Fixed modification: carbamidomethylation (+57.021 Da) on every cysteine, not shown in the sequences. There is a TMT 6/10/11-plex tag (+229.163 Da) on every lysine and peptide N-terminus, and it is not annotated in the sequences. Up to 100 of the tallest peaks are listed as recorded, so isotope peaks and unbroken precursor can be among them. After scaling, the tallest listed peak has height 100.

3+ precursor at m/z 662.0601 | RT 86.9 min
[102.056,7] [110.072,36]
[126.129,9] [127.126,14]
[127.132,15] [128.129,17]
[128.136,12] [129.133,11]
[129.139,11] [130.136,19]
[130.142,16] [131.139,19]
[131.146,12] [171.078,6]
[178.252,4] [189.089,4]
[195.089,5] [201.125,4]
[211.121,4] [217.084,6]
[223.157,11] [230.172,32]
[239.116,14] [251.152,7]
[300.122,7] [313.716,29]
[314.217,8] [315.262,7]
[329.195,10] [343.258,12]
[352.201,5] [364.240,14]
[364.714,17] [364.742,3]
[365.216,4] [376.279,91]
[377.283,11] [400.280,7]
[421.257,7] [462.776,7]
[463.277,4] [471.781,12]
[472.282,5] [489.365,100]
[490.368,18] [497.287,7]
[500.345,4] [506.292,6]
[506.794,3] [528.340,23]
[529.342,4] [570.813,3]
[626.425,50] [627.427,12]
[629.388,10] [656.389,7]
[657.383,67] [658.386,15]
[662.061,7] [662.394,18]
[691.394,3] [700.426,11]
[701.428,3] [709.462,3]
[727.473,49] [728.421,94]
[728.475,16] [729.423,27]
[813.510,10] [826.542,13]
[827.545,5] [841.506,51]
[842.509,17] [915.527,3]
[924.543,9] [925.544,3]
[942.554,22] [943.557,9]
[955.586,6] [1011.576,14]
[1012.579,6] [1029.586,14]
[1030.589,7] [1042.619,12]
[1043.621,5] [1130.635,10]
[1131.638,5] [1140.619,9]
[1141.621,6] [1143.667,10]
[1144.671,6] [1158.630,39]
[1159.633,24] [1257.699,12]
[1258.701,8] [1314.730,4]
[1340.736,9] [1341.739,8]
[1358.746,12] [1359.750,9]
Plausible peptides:
1. IGQEALTSEVTHIK (99%)
PTMs: only the fixed ones; Elemental formula: C82[13C]8H152N20[15N]2O27; Theoretical neutral mass: 1983.1406 Da; Mass error: +9.0 ppm; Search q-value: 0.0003; From protein: Uncharacterized protein (Dhaf_4507, B8FWL0); Position in protein: 70-83; Species: Desulfitobacterium hafniense; Measured neutral mass: 1983.158 Da
Interpreted peaks: 376.279 is y1, 489.365 is y2, 626.425 is y3, 313.716 is y3++, 727.473 is y4, 364.240 is y4++, 826.542 is y5, 955.586 is y6, 1042.619 is y7, 1143.667 is y8, 343.258 is b1, 400.280 is b2, 528.340 is b3, 657.383 is b4, 728.421 is b5, 841.506 is b6, 942.554 is b7, 1029.586 is b8, 1158.630 is b9, 1257.699 is b10, 1358.746 is b11, 709.462 is y4-H2O, 924.543 is b7-H2O, 1011.576 is b8-H2O, 1140.619 is b9-H2O, 1340.736 is b11-H2O, 315.262 is a1, 500.345 is a3, 629.388 is a4, 700.426 is a5, 813.510 is a6, 1130.635 is a9, 656.389 is precursor-NH3+++, 662.061 is precursor+++, 171.078 is internal-TS-H2O, 189.089 is internal-TS, 201.125 is internal-VT, 211.121 is internal-TH-CO, 217.084 is internal-SE, 223.157 is internal-HI-CO, 239.116 is internal-TH, 251.152 is internal-HI, 352.201 is internal-THI, 102.056 is imm(E), 110.072 is imm(H), 230.172 is intact tag, 126.129 is tag reporter, 127.126 is tag reporter, 127.132 is tag reporter, 128.129 is tag reporter, 128.136 is tag reporter, 129.133 is tag reporter, 129.139 is tag reporter, 130.136 is tag reporter, 130.142 is tag reporter, 131.139 is tag reporter, 131.146 is tag reporter, 314.217 is y3++ iso1, 364.742 is y4++ iso1, 377.283 is y1 iso1, 490.368 is y2 iso1, 529.342 is b3 iso1, 627.427 is y3 iso1, 658.386 is b4 iso1, 701.428 is a5 iso1, 728.475 is y4 iso1, 729.423 is b5 iso1, 827.545 is y5 iso1, 842.509 is b6 iso1, 925.544 is b7-H2O iso1, 943.557 is b7 iso1, 1012.579 is b8-H2O iso1, 1030.589 is b8 iso1, 1043.621 is y7 iso1, 1131.638 is a9 iso1, 1141.621 is b9-H2O iso1, 1144.671 is y8 iso1, 1159.633 is b9 iso1, 1258.701 is b10 iso1, 1341.739 is b11-H2O iso1, 1359.750 is b11 iso1

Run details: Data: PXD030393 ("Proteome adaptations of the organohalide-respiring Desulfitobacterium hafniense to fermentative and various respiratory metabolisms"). The sample derives from Desulfitobacterium hafniense DCB-2. Digestion protease: trypsin. The spectra come from Orbitrap Fusion Lumos, and fragmentation was by HCD.